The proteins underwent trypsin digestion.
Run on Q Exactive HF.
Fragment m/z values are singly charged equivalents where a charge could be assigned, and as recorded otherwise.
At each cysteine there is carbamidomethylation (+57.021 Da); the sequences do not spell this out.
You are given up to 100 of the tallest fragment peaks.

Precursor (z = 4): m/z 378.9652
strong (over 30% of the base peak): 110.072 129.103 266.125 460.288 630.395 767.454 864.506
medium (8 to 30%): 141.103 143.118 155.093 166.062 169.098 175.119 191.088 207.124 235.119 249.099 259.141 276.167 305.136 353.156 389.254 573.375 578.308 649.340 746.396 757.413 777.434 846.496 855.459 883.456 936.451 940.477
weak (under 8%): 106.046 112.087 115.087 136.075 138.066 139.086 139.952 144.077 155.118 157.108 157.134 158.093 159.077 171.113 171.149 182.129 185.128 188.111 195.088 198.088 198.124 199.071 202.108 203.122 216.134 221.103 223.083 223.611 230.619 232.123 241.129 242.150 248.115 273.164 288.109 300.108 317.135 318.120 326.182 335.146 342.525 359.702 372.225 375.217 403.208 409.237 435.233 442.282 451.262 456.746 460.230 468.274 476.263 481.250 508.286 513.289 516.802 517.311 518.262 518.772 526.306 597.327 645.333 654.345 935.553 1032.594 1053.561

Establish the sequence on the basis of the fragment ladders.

Neutral mass 1511.832 Da (precursor m/z 378.9652, 4+).

y series read C-terminus first; origin at water plus a proton (19.018):
y1 175.119: +156.101 = R
y2 276.167: +101.048 = T
y3 389.254: +113.087 = L/I
y4 460.288: +71.034 = A
y5 573.375: +113.087 = L/I
y6 630.395: +57.020 = G
y7 767.454: +137.059 = H
y8 864.506: +97.052 = P
y9 935.553: +71.047 = A
y10 1032.594: +97.041 = P
From the last y ion to the intact peptide (MH+): 480.24 = an unresolved gap

b ladder as read from the N-terminus, with a proton (1.007) as the base:
b2 266.125: +265.118 = tentatively H + Q, order unknown
b3 353.156: +87.031 = S
b4 481.250: +128.094 = K
b5 578.308: +97.058 = P
b6 649.340: +71.032 = A
b7 746.396: +97.056 = P
b8 883.456: +137.060 = H
b9 940.477: +57.021 = G
b10 1053.561: +113.084 = L/I

These steps get as far as [265.118]SKPAPHGLALTR, leaving the gaps open. L = Leu or Ile.

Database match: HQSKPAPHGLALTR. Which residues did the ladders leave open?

265.118: HQ, 265.117 by calculation
Whole peptide: calculated 1511.832 Da, measured 1511.832.

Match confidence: very high
Identified fragments: 110.07 is imm. H, 460.29 is y4, 767.45 is y7, 630.40 is y6, 266.13 is b2, 864.51 is y8, 175.12 is y1, 940.48 is b9, 883.46 is b8, 855.46 is a8, 235.12 is PH internal, 276.17 is y2, 249.10 is b2-17, 573.38 is y5, 746.40 is b7, 649.34 is b6, 141.10 is PA-28 internal, 353.16 is b3, 143.12 is GL-28 internal, 259.14 is y2-17, 846.50 is y8-18, 169.10 is PA internal, 578.31 is b5, 207.12 is PH-28 internal, 389.25 is y3, 248.12 is b2-18, 158.09 is y1-17, 335.15 is b3-18, 1032.59 is y10, 157.13 is LA-28 internal, 195.09 is HG internal, 468.27 is y9^2+, 516.80 is y10^2+, 1053.56 is b10, 241.13 is b4^2+, 185.13 is LA internal, 171.11 is GL internal, 242.15 is GLA internal, 157.11 is y1-18, 476.26 is PHGLA internal, 403.21 is PAPH internal, 198.12 is SK-18 internal, 216.13 is SK internal, 508.29 is y10-17^2+, 442.28 is y4-18, 372.23 is y3-17, 935.55 is y9, 481.25 is b4, 112.09 is imm. R-17, 460.23 is PAPHG internal, 232.12 is b4-18^2+, 518.77 is b10-17^2+